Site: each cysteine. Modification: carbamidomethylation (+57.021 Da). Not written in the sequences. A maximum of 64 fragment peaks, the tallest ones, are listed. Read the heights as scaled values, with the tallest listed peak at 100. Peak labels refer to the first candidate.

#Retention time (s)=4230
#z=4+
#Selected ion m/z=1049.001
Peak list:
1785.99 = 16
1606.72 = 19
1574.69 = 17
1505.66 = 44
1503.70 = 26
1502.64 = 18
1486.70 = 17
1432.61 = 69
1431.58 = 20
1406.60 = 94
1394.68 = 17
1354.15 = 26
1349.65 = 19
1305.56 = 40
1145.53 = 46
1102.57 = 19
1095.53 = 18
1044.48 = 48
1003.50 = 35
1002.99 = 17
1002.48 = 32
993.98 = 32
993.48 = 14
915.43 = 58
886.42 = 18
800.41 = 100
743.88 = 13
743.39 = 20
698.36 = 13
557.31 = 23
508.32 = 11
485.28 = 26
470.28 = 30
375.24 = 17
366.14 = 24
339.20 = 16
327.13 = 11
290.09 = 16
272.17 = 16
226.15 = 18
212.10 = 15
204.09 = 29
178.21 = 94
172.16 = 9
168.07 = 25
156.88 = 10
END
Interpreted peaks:
mz,ion
226.15,int(PK)
272.17,y2
375.24,b3
470.28,y4
485.28,b4-H2O
557.31,y5
743.39,y6
800.41,y7
915.43,y8
993.48,b18-H2O^2+
993.98,b18-NH3^2+
1002.48,b18^2+
1003.50,b9
1044.48,y9
1095.53,y19^2+
1145.53,y10
1305.56,y11
1349.65,b12
1354.15,y24^2+
1406.60,y12
1486.70,b13
1505.66,y13
1606.72,y14
Call: KFVQGNTVEVSCHPGYSLPKEQTTVTCTEN(+0.98)GWSPTPR
Probability correct: 0.90
PTMs: deamidation on N30
Monoisotopic mass: 4191.9630 Da

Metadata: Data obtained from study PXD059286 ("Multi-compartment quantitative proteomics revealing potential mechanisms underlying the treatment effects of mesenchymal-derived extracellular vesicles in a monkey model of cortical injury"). Sample organism: Macaca mulatta. The sample: material: depleted plasma; health: cortical injury of primary motor cortex; time: 14 days after injury (before second infusion). Proteins were digested with trypsin. Mass spectrometer Orbitrap Fusion Lumos, fragmentation HCD.